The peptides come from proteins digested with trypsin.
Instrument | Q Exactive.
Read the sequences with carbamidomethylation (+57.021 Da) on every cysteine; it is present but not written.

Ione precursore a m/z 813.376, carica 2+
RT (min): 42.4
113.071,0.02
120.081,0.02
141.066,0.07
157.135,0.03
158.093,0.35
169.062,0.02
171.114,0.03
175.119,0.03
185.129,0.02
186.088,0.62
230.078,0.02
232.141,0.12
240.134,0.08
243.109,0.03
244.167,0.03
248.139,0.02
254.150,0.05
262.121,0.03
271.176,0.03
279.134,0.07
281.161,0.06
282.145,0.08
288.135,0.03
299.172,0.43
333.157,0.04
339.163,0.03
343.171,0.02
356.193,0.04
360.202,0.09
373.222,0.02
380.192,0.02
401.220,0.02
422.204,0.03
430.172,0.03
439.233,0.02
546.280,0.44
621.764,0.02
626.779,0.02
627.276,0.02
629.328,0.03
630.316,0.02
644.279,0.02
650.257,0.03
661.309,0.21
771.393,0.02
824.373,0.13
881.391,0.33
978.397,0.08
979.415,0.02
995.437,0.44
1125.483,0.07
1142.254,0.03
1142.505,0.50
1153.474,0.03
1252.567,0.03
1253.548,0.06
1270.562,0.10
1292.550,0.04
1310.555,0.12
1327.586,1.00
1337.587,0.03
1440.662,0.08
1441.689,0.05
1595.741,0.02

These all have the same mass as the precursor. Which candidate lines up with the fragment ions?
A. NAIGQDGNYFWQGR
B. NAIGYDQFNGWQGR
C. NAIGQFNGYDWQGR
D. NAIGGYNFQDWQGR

Choice C, NAIGQFNGYDWQGR.

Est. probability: 99%
Peaks accounted for:
| m/z | ion |
|---|---|
| 175.119 | y1 |
| 232.141 | y2 |
| 360.202 | y3 |
| 546.280 | y4 |
| 661.309 | y5 |
| 824.373 | y6 |
| 881.391 | y7 |
| 995.437 | y8 |
| 1142.505 | y9 |
| 1270.562 | y10 |
| 1327.586 | y11 |
| 1440.662 | y12 |
| 186.088 | b2 |
| 299.172 | b3 |
| 356.193 | b4 |
| 343.171 | y3-NH3 |
| 644.279 | y5-NH3 |
| 1125.483 | y9-NH3 |
| 1253.548 | y10-NH3 |
| 626.779 | y10-H2O 2+ |
| 627.276 | y10-NH3 2+ |
| 1310.555 | y11-NH3 |
| 169.062 | b2-NH3 |
| 281.161 | b3-H2O |
| 282.145 | b3-NH3 |
| 339.163 | b4-NH3 |
| 158.093 | a2 |
| 271.176 | a3 |
| 157.135 | int(AI-CO) |
| 171.114 | int(IG) |
| 185.129 | int(AI) |
| 262.121 | int(FN) |
| 333.157 | int(GQF) |
| 430.172 | int(DWQ) |
| 120.081 | immonium F |